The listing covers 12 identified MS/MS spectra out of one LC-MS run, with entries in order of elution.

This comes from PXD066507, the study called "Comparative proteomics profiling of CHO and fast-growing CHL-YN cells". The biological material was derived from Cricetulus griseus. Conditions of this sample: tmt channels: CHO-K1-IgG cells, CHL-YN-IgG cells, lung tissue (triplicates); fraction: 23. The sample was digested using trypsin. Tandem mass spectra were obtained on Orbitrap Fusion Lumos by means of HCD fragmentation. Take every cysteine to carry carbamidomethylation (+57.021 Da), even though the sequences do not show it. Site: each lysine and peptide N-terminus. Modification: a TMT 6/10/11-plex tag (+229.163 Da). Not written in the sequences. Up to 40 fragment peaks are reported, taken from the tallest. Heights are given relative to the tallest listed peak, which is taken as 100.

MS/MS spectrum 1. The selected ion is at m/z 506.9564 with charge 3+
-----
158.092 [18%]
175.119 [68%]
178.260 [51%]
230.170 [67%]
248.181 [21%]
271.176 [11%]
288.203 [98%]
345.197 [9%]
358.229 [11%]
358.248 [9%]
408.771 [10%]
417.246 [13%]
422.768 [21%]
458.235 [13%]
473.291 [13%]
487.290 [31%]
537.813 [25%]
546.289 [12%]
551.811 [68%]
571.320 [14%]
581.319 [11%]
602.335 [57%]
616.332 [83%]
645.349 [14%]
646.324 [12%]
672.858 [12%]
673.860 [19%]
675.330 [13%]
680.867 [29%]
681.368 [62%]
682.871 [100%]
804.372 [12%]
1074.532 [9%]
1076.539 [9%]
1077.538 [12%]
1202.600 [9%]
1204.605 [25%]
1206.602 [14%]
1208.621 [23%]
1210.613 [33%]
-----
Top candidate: QKEEEELR
Chance of being right: 0.99
Calculated monoisotopic mass: 1517.8455 Da
Matched peaks: 158.092: y1-17 | 175.119: y1 | 230.170: whole tag | 271.176: y2-17 | 288.203: y2 | 358.229: b1 | 358.248: b2(2+) | 417.246: y3 | 422.768: b3(2+) | 487.290: b4(2+) | 546.289: y4 | 551.811: b5(2+) | 581.319: y7(2+) | 616.332: b6(2+) | 675.330: y5 | 804.372: y6

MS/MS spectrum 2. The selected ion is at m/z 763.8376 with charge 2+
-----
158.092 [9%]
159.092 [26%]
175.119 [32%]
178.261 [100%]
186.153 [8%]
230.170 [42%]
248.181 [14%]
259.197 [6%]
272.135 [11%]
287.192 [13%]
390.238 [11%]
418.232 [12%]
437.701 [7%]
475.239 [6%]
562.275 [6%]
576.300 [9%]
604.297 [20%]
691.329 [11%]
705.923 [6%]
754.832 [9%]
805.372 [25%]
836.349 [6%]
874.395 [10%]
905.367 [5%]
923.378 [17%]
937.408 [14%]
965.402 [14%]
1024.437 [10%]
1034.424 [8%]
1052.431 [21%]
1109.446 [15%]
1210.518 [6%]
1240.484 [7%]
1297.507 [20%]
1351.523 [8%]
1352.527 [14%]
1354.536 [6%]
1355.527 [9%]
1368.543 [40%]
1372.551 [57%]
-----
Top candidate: GMGESNCSWNR
Chance of being right: 0.99
Calculated monoisotopic mass: 1525.6605 Da
Matched peaks: 158.092: y1-17 | 159.092: imm. W | 175.119: y1 | 230.170: whole tag | 259.197: a1 | 272.135: y2-17 | 287.192: b1 | 390.238: a2 | 418.232: b2 | 475.239: y3 | 562.275: y4 | 576.300: a4 | 604.297: b4 | 691.329: b5 | 754.832: precursor-18(2+) | 805.372: b6 | 836.349: y6 | 905.367: y7-18 | 923.378: y7 | 937.408: a7 | 965.402: b7 | 1024.437: a8 | 1034.424: b8-18 | 1052.431: b8 | 1109.446: y9 | 1240.484: y10

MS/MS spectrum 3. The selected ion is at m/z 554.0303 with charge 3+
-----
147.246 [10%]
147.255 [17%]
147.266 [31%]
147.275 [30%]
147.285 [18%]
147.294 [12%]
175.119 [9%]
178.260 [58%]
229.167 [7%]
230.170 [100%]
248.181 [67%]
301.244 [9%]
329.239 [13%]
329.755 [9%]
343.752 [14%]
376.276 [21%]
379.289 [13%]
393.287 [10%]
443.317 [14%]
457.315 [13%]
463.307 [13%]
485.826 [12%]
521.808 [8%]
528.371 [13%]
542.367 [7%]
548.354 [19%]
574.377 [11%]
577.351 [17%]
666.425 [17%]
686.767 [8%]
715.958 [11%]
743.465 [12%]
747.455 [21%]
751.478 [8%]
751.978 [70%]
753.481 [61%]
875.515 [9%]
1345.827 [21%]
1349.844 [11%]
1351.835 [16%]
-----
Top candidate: VKVQGLNSK
Chance of being right: 0.99
Calculated monoisotopic mass: 1659.0652 Da
Matched peaks: 230.170: whole tag | 301.244: a1 | 329.239: b1 | 343.752: b2(2+) | 376.276: y1 | 393.287: b3(2+) | 457.315: b4(2+) | 463.307: y2 | 485.826: b5(2+) | 542.367: b6(2+) | 548.354: precursor-17(3+) | 577.351: y3 | 666.425: y8(2+) | 747.455: y5 | 875.515: y6

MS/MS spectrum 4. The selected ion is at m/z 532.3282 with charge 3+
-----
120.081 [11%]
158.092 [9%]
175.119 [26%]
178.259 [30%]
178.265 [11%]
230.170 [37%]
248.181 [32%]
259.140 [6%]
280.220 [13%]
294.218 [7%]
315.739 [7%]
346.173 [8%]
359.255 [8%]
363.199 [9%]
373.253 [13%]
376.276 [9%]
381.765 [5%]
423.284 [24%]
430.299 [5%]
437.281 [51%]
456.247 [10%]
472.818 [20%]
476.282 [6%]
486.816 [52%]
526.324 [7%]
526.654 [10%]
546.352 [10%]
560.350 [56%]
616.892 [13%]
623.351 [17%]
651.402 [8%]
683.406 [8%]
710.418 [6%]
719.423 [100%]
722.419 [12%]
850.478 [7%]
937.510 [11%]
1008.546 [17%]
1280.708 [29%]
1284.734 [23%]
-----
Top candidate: KASQVFISTR
Chance of being right: 0.99
Calculated monoisotopic mass: 1593.9608 Da
Matched peaks: 120.081: imm. F | 158.092: y1-17 | 175.119: y1 | 230.170: whole tag | 259.140: y2-17 | 294.218: b1(2+) | 346.173: y3-17 | 363.199: y3 | 373.253: b3(2+) | 437.281: b4(2+) | 476.282: y4 | 486.816: b5(2+) | 526.324: precursor-18(3+) | 526.654: precursor-17(3+) | 560.350: b6(2+) | 616.892: b7(2+) | 623.351: y5 | 651.402: b8-18(2+) | 722.419: y6 | 850.478: y7 | 937.510: y8 | 1008.546: y9

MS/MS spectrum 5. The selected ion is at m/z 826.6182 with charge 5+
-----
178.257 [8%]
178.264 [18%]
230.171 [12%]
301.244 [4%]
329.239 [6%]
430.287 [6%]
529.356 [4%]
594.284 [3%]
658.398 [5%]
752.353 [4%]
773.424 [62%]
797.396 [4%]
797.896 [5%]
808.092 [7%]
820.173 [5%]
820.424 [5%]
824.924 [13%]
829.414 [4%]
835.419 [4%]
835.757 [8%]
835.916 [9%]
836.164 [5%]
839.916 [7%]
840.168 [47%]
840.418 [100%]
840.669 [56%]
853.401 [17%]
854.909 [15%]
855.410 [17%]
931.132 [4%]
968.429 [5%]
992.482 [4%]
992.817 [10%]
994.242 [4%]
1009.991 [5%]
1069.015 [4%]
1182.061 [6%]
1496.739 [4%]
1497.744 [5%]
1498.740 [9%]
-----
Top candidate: VTVEDPQRPSSSVRPEQLADDRDLAGIDTGTSASSSR
Chance of being right: 0.90
Calculated monoisotopic mass: 4128.0522 Da
Matched peaks: 230.171: whole tag | 301.244: a1 | 329.239: b1 | 430.287: b2 | 529.356: b3 | 594.284: y6 | 658.398: b4 | 752.353: y8 | 773.424: b5 | 797.396: y16(2+) | 797.896: y16(2+) 13C | 853.401: y9 | 854.909: y17(2+) | 855.410: y17(2+) 13C | 968.429: y10 | 992.482: y29(3+) | 992.817: y29(3+) 13C

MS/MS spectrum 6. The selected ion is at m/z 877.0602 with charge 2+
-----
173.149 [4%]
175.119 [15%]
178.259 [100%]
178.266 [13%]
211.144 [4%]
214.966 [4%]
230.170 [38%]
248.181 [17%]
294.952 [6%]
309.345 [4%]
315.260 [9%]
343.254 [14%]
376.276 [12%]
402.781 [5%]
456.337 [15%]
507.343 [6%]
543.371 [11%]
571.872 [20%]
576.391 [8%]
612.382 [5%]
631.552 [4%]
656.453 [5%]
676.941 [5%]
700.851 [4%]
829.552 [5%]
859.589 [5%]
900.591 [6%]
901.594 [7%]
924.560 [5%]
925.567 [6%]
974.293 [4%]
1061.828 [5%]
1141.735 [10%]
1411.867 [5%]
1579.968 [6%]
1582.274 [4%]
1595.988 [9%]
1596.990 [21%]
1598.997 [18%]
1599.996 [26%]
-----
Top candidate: LKEALQPLINR
Chance of being right: 0.99
Calculated monoisotopic mass: 1752.1027 Da
Matched peaks: 175.119: y1 | 230.170: whole tag | 315.260: a1 | 343.254: b1 | 507.343: b5(2+) | 612.382: y5 | 829.552: b3 | 900.591: b4 | 924.560: y8 | 1141.735: b6

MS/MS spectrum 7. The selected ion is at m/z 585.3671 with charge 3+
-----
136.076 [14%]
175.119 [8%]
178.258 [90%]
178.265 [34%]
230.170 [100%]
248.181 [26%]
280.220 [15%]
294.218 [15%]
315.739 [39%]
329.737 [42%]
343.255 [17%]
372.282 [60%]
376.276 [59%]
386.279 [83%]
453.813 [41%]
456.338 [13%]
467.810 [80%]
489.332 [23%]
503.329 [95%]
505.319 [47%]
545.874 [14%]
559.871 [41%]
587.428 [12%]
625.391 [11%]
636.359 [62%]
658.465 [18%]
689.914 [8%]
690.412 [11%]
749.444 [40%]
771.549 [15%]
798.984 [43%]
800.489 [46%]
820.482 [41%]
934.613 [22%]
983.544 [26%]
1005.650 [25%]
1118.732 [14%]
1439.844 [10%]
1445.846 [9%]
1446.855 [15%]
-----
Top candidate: KALYALMEK
Chance of being right: 0.99
Calculated monoisotopic mass: 1753.0780 Da
Matched peaks: 136.076: imm. Y | 230.170: whole tag | 294.218: b1(2+) | 329.737: b2(2+) | 376.276: y1 | 386.279: b3(2+) | 467.810: b4(2+) | 503.329: b5(2+) | 505.319: y2 | 559.871: b6(2+) | 587.428: b1 | 625.391: b7(2+) | 636.359: y3 | 658.465: b2 | 689.914: b8(2+) | 690.412: b8(2+) 13C | 749.444: y4 | 771.549: b3 | 820.482: y5 | 934.613: b4 | 983.544: y6 | 1005.650: b5 | 1118.732: b6

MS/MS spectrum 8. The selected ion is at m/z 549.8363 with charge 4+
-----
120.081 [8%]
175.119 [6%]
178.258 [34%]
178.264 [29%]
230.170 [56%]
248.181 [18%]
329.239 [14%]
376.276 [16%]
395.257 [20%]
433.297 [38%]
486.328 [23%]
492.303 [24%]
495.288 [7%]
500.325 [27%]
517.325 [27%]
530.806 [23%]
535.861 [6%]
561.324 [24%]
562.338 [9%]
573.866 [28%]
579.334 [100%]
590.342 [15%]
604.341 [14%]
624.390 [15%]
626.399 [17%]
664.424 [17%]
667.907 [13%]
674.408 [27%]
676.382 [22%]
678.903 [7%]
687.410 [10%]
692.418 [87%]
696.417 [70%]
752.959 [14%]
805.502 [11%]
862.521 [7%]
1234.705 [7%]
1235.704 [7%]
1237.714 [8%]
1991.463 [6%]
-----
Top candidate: VYSILGSTLKNEGK
Chance of being right: 0.99
Calculated monoisotopic mass: 2195.3134 Da
Matched peaks: 230.170: whole tag | 329.239: b1 | 376.276: y1 | 433.297: y2 | 492.303: b2 | 517.325: y5(2+) | 561.324: b3-18 | 562.338: y3 | 573.866: y6(2+) | 579.334: b3 | 624.390: y7(2+) | 664.424: a4 | 667.907: y8(2+) | 674.408: b4-18 | 676.382: y4 | 687.410: y9-18(2+) | 692.418: b4 | 696.417: y9(2+) | 752.959: y10(2+) | 805.502: b5 | 862.521: b6

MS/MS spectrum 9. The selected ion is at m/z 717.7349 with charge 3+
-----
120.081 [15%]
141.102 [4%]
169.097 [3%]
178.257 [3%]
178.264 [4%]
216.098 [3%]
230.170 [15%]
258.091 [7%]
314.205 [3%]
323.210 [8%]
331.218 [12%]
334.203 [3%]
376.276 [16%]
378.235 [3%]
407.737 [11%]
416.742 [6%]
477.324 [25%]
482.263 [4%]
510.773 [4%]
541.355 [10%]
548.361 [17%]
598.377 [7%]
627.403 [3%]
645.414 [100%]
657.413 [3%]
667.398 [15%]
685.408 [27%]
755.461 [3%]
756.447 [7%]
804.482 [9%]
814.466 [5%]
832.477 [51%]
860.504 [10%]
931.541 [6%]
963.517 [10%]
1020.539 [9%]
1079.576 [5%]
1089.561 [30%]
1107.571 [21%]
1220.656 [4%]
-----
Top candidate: TPIGSFMGSLASQPATK
Chance of being right: 0.99
Calculated monoisotopic mass: 2150.1811 Da
Matched peaks: 120.081: imm. F | 141.102: PA-28 internal | 169.097: PA internal | 216.098: SQ internal | 230.170: whole tag | 314.205: y4-18(2+) | 323.210: y4(2+) | 331.218: b1 | 376.276: y1 | 378.235: y5-18(2+) | 477.324: y2 | 541.355: b3 | 548.361: y3 | 598.377: b4 | 627.403: y4-18 | 645.414: y4 | 657.413: a5 | 667.398: b5-18 | 685.408: b5 | 755.461: y5-18 | 756.447: y5-17 | 804.482: a6 | 814.466: b6-18 | 832.477: b6 | 860.504: y6 | 931.541: y7 | 963.517: b7 | 1020.539: b8 | 1079.576: a9 | 1089.561: b9-18 | 1107.571: b9 | 1220.656: b10

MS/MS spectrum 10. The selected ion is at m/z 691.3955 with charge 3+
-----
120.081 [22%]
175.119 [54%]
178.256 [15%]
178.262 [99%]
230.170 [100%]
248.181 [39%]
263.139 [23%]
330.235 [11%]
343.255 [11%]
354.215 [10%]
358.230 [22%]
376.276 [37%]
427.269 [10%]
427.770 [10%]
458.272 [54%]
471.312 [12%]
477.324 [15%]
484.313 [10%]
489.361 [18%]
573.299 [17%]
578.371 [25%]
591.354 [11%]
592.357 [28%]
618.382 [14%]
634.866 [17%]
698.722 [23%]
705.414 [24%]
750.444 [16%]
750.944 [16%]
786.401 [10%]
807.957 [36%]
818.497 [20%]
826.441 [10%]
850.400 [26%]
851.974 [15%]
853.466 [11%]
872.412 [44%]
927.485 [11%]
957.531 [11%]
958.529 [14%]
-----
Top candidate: QIFSIILRPSDDSPVR
Chance of being right: 0.99
Calculated monoisotopic mass: 2071.1629 Da
Matched peaks: 120.081: imm. F | 175.119: y1 | 230.170: whole tag | 330.235: a1 | 354.215: y3-17 | 358.230: b1 | 458.272: y4 | 471.312: b2 | 573.299: y5 | 618.382: b3 | 705.414: b4 | 750.444: b11(2+) | 750.944: b11(2+) 13C | 807.957: b12(2+) | 818.497: b5 | 872.412: y8

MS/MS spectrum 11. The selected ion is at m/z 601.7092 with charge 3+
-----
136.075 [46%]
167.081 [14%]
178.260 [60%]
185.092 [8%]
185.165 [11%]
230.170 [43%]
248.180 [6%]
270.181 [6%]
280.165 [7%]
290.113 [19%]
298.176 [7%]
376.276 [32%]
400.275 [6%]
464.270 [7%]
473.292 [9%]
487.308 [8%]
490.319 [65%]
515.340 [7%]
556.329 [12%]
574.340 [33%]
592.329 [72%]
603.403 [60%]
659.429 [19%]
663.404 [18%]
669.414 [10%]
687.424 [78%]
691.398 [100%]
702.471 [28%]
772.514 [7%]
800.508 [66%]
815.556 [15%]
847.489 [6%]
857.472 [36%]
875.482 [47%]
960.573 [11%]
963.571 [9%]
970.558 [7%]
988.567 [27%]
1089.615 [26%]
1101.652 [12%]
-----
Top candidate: FSQVPSILVLNK
Chance of being right: 0.99
Calculated monoisotopic mass: 1802.1072 Da
Matched peaks: 167.081: PS-18 internal | 185.092: PS internal | 230.170: whole tag | 280.165: PSI-18 internal | 298.176: PSI internal | 376.276: y1 | 464.270: b2 | 473.292: y2-17 | 490.319: y2 | 592.329: b3 | 603.403: y3 | 663.404: a4 | 691.398: b4 | 702.471: y4 | 815.556: y5 | 847.489: a6 | 857.472: b6-18 | 875.482: b6 | 960.573: a7 | 970.558: b7-18 | 988.567: b7 | 1101.652: b8

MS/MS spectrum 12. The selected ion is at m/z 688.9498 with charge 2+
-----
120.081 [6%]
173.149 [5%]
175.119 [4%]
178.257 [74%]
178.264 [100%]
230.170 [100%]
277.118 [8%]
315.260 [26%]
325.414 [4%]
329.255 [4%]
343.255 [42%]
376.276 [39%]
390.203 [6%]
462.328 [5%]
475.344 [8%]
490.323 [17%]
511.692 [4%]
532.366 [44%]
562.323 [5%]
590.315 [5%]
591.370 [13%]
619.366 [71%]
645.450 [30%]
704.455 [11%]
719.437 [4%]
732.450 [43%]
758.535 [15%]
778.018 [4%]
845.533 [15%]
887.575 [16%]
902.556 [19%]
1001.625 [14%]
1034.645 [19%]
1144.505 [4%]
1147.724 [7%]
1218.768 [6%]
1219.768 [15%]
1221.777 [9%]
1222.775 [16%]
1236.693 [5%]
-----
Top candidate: LFEIIGVK
Chance of being right: 0.99
Calculated monoisotopic mass: 1375.8845 Da
Matched peaks: 120.081: imm. F | 230.170: whole tag | 277.118: FE internal | 315.260: a1 | 343.255: b1 | 376.276: y1 | 390.203: FEI internal | 462.328: a2 | 475.344: y2 | 490.323: b2 | 532.366: y3 | 591.370: a3 | 619.366: b3 | 645.450: y4 | 704.455: a4 | 732.450: b4 | 758.535: y5 | 845.533: b5 | 887.575: y6 | 902.556: b6 | 1001.625: b7 | 1034.645: y7